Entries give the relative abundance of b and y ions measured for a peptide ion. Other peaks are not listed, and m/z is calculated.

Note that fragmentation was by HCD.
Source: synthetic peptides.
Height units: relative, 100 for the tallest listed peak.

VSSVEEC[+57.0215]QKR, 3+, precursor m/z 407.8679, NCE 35
175.119 51 y1
187.108 30 b2
274.140 2 b3
296.155 8 y4++
303.214 11 y2
360.677 2 y5++
425.198 11 y6++
431.272 11 y3
474.732 15 y7++
518.248 10 y8++
561.764 10 y9++
591.303 39 y4
720.346 59 y5
849.388 100 y6
948.457 15 y7

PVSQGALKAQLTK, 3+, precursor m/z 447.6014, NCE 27
147.113 8 y1
197.128 15 b2
248.160 6 y2
284.160 3 b3
344.721 4 y6++
361.245 3 y3
401.263 3 y7++
412.219 2 b4
465.293 7 y9++
469.241 3 b5
489.303 3 y4
490.780 3 b10++
529.322 5 y10++
540.278 6 b6
547.322 2 b11++
560.340 15 y5
572.838 100 y11++
597.846 1 b12++
622.372 44 y12++
653.362 4 b7
688.435 8 y6
801.519 5 y7
872.556 2 y8
929.578 8 y9

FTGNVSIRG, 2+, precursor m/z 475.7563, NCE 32
232.140 4 y2
249.123 12 b2
345.224 7 y3
420.188 2 b4
432.257 40 y4
519.256 1 b5
531.325 17 y5
645.368 14 y6
702.389 100 y7
803.437 37 y8

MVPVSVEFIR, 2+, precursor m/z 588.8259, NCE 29
175.119 4 y1
231.116 14 b2
435.271 5 y3
473.771 100 y8++
564.314 10 y4
663.382 10 y5
750.414 95 y6
849.483 19 y7
946.536 73 y8

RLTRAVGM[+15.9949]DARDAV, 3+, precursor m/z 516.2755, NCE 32
118.086 11 y1
189.123 4 y2
264.174 13 b4++
270.192 2 b2
299.693 3 b5++
349.227 3 b6++
371.240 2 b3
377.738 3 b7++
397.179 3 y7++
451.255 3 b8++
460.251 8 y4
508.769 92 b9++
531.289 100 y5
544.287 6 b10++
646.315 15 y6
695.859 8 y13++
793.351 2 y7
850.372 8 y8
949.441 1 y9
1020.478 2 y10

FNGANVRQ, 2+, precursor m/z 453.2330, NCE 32
147.076 23 y1
262.119 13 b2
303.178 16 y2
319.140 8 b3
402.246 13 y3
516.289 59 y4
587.326 14 y5
644.347 100 y6
758.390 45 y7
759.390 21 b7

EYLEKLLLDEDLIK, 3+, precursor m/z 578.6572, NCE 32
147.113 16 y1
260.197 14 y2
293.113 7 b2
373.281 11 y3
406.197 2 b3
423.234 5 y7++
488.308 13 y4
600.366 21 y10++
617.350 27 y5
664.887 14 y11++
721.429 14 y12++
732.377 100 y6
776.419 5 b6
802.961 3 y13++
845.461 73 y7
889.503 3 b7
958.546 29 y8
1071.630 18 y9
1199.725 3 y10

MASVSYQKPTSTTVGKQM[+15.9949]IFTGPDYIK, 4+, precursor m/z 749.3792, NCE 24
147.113 12 y1
203.085 50 b2
290.117 31 b3
389.185 6 b4
423.260 12 y3
635.340 6 y5
741.369 31 b14++
743.393 19 y20+++
757.390 25 y13++
793.409 25 y7
806.924 19 y14++
840.433 25 y22+++
857.448 19 y15++
869.444 94 y23+++
895.434 6 b8
902.467 25 y24+++
907.971 12 y16++
931.477 100 y25+++
940.477 19 y8
951.487 6 y17++
955.156 38 y26+++
1002.011 6 y18++
1050.538 44 y19++
1093.535 6 b10

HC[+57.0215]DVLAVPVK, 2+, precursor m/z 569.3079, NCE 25
147.113 22 y1
246.181 3 y2
298.097 30 b2
343.234 100 y3
348.660 4 b6++
398.195 8 b7++
413.124 7 b3
442.302 8 y4
446.721 6 b8++
496.255 2 b9++
500.778 5 y9++
512.192 9 b4
513.340 5 y5
625.276 9 b5
626.424 7 y6
696.313 32 b6
725.492 6 y7
795.382 84 b7
840.519 29 y8
892.435 3 b8
991.503 11 b9
1000.550 39 y9

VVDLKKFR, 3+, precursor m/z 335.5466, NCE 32
175.119 38 y1
199.144 3 b2
289.692 15 y4++
322.187 28 y2
346.234 30 y5++
403.748 27 y6++
450.282 100 y3
453.282 10 y7++
578.377 67 y4
691.461 23 y5
806.488 23 y6

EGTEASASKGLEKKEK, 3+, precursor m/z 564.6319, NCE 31
147.113 16 y1
187.071 7 b2
276.155 7 y2
288.119 5 b3
404.250 8 y3
416.250 6 y7++
480.298 6 y8++
523.814 9 y9++
532.345 6 y4
602.848 100 y11++
638.367 98 y12++
702.888 28 y13++
753.412 19 y14++
773.391 14 b15++
781.923 19 y15++
831.493 14 y7